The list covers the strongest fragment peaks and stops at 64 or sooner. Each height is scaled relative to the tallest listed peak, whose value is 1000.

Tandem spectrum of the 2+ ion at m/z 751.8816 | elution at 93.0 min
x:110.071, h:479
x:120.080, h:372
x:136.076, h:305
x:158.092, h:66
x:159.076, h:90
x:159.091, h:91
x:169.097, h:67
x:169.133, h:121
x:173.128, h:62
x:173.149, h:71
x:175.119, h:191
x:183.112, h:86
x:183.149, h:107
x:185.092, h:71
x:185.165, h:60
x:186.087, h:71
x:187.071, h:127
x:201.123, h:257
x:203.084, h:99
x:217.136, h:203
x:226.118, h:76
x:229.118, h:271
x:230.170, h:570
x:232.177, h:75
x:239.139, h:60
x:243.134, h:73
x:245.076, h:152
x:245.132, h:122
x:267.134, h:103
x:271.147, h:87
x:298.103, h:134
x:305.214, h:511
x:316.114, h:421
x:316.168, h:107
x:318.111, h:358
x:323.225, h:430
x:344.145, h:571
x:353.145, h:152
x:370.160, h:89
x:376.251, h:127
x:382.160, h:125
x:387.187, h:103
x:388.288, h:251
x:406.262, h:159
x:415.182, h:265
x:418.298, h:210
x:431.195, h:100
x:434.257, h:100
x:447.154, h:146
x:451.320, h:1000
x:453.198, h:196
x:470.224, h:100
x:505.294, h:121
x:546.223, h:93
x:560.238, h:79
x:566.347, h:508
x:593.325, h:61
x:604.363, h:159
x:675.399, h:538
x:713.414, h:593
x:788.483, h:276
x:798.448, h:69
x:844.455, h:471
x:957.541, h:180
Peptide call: VEDAMLMFDK[+304.2071]
Est. probability: 0.99
Modified residues: a TMTpro tag on K10 | Chemical formula: C60[13C]7H108N12[15N]2O20S2 | Monoisotopic mass: 1501.7481 Da | Share of listed intensity explained: 48% | Bonds covered: 8 of 9 | Neutral mass: 1501.749 Da
Peak assignments: 451.320 y1+; 566.347 y2+; 713.414 y3+; 844.455 y4+; 957.541 y5+; 229.118 b2+; 344.145 b3+; 415.182 b4+; 546.223 b5+; 201.123 a2+; 387.187 a4+; 298.103 int EDA-H2O; 316.114 int EDA; 316.168 int AML; 318.111 int DAM; 431.195 int DAML; 447.154 int EDAM; 120.080 imm F; 305.214 intact tag

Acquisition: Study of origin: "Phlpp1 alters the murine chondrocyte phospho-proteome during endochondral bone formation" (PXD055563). Sample: Mus musculus. The enzyme used for digestion was trypsin. MS instrument: Orbitrap Fusion Lumos.